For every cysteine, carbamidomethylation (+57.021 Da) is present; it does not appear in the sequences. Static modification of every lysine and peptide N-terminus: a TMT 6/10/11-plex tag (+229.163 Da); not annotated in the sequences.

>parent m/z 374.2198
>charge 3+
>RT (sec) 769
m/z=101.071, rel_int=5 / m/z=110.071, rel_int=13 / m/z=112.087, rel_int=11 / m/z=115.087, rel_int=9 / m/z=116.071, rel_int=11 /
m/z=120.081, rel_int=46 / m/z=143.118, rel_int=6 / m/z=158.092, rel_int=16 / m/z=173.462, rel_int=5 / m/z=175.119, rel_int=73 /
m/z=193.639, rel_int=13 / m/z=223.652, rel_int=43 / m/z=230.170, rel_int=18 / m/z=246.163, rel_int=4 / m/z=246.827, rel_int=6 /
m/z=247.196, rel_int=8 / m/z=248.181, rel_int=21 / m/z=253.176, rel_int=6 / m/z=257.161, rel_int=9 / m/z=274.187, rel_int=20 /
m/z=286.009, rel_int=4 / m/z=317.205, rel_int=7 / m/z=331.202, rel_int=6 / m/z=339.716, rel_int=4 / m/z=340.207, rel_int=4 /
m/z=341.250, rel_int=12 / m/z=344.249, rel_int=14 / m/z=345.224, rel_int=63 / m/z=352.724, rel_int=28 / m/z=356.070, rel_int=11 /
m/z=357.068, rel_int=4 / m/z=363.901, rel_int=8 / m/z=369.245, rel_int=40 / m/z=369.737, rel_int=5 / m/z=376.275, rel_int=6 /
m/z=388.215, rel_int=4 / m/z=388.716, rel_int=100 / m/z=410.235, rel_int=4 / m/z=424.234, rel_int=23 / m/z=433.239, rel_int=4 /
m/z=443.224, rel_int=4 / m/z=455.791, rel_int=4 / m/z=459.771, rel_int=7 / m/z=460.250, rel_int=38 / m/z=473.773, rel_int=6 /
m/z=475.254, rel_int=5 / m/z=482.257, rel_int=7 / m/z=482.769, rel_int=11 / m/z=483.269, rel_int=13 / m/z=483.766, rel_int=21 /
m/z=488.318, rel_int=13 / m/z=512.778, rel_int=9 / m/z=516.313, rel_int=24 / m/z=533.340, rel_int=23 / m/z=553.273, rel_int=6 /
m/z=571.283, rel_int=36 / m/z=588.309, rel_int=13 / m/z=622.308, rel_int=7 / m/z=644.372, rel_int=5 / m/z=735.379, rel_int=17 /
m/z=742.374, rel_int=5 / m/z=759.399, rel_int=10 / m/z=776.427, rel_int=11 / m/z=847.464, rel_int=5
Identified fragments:
m/z 175.119: y1
m/z 274.187: y2
m/z 345.224: y3
m/z 460.250: y4
m/z 588.309: y5
m/z 735.379: y6
m/z 193.639: b1++
m/z 533.340: b2
m/z 331.202: b3++
m/z 776.427: b4
m/z 388.716: b4++
m/z 847.464: b5
m/z 424.234: b5++
m/z 473.773: b6++
m/z 158.092: y1-NH3
m/z 257.161: y2-NH3
m/z 443.224: y4-NH3
m/z 571.283: y5-NH3
m/z 516.313: b2-NH3
m/z 644.372: b3-NH3
m/z 759.399: b4-NH3
m/z 101.071: imm(Q)
m/z 112.087: imm(R-NH3)
m/z 120.081: imm(F)
m/z 230.170: cleaved tag
Peptide: RFQDAVR
How sure: confident, 99%
Mods: only the fixed ones | Chemical formula: C46[13C]4H82N15[15N]O13 | Explained intensity: 60% | Bond coverage: 6 of 6 | Protein match: ATP-dependent 6-phosphofructokinase, platelet type (PFKP, Q01813) | Residues: 375-381 | Neutral mass: 1119.638 Da | Residues the ladder does not order: none

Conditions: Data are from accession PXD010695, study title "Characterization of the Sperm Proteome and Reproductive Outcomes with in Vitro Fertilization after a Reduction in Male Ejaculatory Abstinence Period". The sample under study is from Homo sapiens. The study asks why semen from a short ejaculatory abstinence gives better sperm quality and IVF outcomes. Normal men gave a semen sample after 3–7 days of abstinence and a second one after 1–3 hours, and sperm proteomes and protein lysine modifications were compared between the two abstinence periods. Conditions of this sample: material: sperm from semen; clinical group: normal. The protein sample was treated with trypsin for digestion. Spectra were recorded on Orbitrap Fusion using HCD fragmentation.